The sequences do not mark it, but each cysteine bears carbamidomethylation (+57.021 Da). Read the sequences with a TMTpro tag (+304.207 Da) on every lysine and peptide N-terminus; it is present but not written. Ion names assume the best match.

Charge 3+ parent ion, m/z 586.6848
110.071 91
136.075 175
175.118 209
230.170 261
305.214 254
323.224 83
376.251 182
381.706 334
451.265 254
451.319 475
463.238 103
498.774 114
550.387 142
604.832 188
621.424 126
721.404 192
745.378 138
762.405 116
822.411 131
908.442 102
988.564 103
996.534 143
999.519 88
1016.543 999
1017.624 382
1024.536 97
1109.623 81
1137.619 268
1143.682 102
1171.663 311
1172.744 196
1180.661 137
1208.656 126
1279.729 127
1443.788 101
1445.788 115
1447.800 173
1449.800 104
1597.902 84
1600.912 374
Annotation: 451.319 y1, 550.387 y2, 621.424 y3, 762.405 b4, 381.706 b4^2+, 463.238 b5^2+, 1024.536 b6, 1137.619 b7, 1208.656 b8, 604.832 b8^2+, 745.378 b4-17, 908.442 b5-17, 1109.623 a7, 1180.661 a8, 136.075 Y immonium, 305.214 tag ion
Top hit: ERGDYVLAVK
Match confidence: 0.98
Modified residues: only the fixed ones
Calculated mass: 1757.0333 Da
Precursor mass error: -0.4 ppm
Cleavages seen: 6 of 9
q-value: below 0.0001
Taxon: Mus musculus
Precursor neutral mass: 1757.033 Da
Stretches of unproven order: E1-D4

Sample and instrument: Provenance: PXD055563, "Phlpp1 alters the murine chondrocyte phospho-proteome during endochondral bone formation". Taxonomy: Mus musculus. The sample: material: chondrocytes; extract: total protein (unenriched); fraction: 05. The sample was digested using trypsin. These spectra were measured on Orbitrap Fusion Lumos.